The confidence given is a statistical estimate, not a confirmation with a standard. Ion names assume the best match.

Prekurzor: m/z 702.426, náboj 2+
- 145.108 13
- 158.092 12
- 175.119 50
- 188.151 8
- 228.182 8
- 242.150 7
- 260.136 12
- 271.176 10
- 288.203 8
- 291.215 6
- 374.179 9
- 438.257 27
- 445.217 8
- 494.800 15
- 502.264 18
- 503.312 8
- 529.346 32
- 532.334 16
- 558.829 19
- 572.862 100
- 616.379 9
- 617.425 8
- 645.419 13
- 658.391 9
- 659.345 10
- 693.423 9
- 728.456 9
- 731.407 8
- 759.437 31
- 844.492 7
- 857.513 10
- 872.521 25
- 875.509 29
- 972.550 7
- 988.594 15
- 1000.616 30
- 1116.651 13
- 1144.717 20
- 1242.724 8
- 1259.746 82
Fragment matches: 145.108 is intact tag; 158.092 is y1-NH3; 175.119 is y1; 242.150 is internal-LQ; 260.136 is b1; 271.176 is y2-NH3; 288.203 is y2; 438.257 is b5(2+); 494.800 is b6(2+); 529.346 is y4; 532.334 is b2; 558.829 is b7(2+); 572.862 is y8(2+); 616.379 is internal-K[+144.1021]LTE; 617.425 is a3; 645.419 is b3; 658.391 is y5; 693.423 is parent-H2O(2+); 728.456 is b4-H2O; 759.437 is y6; 872.521 is y7; 875.509 is b5; 988.594 is b6; 1116.651 is b7; 1144.717 is y8
Possible peptides:
  [+144.1021]-DK[+144.1021]LTELQLR - 99%
Modifications: an iTRAQ 4-plex tag on the N-terminus and an iTRAQ 4-plex tag on K2
Formula: C56[13C]6H110N16[15N]2O18
Calculated monoisotopic mass: 1402.8387 Da
Matched intensity: 69%
Bond coverage: 8 of 8
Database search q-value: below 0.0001
Protein match: Transmembrane emp24 domain-containing protein 4 (Tmed4, Q8R1V4)
Protein positions: 151-159
Measured neutral mass: 1402.837 Da
Order taken from the database: none

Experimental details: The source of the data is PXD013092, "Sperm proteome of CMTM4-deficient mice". The biological source of the sample is Mus musculus. Sample details: material: sperm; itraq mix: Cmtm4 knockout and wild type. The protease here was trypsin. Mass spectrometer used: Q Exactive.